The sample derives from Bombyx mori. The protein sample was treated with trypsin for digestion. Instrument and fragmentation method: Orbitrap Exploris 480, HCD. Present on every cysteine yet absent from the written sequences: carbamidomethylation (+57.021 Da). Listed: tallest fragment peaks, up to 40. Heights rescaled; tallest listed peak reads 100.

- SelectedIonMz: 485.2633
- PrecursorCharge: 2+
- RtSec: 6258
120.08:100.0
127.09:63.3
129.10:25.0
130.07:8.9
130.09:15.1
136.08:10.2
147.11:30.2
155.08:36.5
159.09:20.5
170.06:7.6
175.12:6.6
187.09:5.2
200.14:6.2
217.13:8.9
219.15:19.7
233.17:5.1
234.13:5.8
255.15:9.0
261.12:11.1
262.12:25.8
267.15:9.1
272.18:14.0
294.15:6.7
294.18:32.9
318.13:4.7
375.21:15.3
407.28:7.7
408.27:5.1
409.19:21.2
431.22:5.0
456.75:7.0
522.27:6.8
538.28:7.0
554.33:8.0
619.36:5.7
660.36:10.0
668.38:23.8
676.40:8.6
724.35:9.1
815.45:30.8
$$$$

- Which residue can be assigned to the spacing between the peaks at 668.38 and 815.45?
  Here the gap is 147.07, a match for phenylalanine (F) with its residue mass of 147.07.

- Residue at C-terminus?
  K (lysine).

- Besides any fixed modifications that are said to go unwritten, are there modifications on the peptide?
  No, none.

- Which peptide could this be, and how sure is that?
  {"GPFNFIFK": "99%"}

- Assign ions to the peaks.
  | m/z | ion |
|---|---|
| 147.11 | y1 |
| 294.18 | y2 |
| 554.33 | y4 |
| 668.38 | y5 |
| 815.45 | y6 |
| 456.75 | y7^2 |
| 155.08 | b2 |
| 129.10 | y1-H2O |
| 130.09 | y1-NH3 |
| 127.09 | a2 |
| 262.12 | FN internal |
| 375.21 | NFI internal |
| 409.19 | FNF internal |
| 522.27 | FNFI internal |
| 120.08 | immonium F |